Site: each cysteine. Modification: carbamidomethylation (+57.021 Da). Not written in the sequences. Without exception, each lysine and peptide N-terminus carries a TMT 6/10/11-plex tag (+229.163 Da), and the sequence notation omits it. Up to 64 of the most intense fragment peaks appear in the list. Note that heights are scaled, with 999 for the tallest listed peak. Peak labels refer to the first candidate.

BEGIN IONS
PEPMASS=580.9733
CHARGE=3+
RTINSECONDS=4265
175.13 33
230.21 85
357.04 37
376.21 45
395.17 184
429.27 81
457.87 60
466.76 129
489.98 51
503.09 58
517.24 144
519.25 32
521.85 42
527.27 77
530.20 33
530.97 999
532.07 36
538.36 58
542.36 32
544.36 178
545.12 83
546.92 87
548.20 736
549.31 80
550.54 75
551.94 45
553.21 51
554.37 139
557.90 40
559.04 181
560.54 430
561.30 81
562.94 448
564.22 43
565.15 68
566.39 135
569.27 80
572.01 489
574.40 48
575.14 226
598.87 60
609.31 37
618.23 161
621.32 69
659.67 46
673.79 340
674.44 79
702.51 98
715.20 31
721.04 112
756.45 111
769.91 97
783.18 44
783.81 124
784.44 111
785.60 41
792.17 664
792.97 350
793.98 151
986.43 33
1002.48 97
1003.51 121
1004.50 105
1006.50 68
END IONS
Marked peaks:
| m/z | ion |
|---|---|
| 175.13 | y1 +R |
| 395.17 | y3 +GY |
| 621.32 | y5 +PE |
| 489.98 | y6++ +K |
| 546.92 | y7++ +N |
| 721.04 | y10++ +CST |
| 548.20 | b3 +ACS |
| 560.54 | b6++ +TNK |
| 609.31 | b7++ +P |
| 673.79 | b8++ +E |
| 702.51 | b9++ +G |
| 783.81 | b10++ +Y |
| 530.20 | b3-H2O |
| 575.14 | parent-H2O+++ |
| 549.31 | b3 isotope |
Sequence: ACSTNKPEGYR
Estimated confidence: 99%
PTMs: only the fixed ones; Elemental formula: C68[13C]8H123N19[15N]2O23S; Error: -2.9 ppm; Share of listed intensity explained: 29%; Cleavages seen: 9 of 10; Precursor neutral mass: 1739.898 Da; Specificity: one end was not made by the enzyme; Residues the ladder does not order: C2-S3

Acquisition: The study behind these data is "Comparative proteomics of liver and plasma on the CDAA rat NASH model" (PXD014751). The sample was obtained from Rattus norvegicus. The proteins had been digested by trypsin. Setup: Orbitrap Fusion Lumos, CID. Expect fragment mass errors of up to 0.5 m/z.